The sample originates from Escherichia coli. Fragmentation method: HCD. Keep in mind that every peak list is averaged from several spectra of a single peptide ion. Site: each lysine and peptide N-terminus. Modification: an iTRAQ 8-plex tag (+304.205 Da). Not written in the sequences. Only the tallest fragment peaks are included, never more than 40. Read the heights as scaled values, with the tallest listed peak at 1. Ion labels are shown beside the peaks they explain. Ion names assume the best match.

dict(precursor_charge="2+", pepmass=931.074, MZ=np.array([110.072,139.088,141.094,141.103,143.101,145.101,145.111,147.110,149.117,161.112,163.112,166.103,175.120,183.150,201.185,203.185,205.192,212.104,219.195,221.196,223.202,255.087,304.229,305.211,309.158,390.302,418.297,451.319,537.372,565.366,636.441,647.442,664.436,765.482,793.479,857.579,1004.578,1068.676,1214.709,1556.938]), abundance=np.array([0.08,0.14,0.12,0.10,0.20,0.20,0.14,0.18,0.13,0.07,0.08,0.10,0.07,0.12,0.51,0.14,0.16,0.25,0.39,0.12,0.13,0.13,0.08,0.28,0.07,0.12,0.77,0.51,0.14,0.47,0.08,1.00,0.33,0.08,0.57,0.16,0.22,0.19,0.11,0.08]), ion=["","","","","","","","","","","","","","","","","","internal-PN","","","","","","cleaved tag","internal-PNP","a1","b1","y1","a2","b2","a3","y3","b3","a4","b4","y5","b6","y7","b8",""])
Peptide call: LFVEPNPIPVK
Estimated confidence: high, 99%
Matched intensity: 61%
Protein: 4-hydroxy-tetrahydrodipicolinate synthase (dapA, P0A6L2)
Organism: Escherichia coli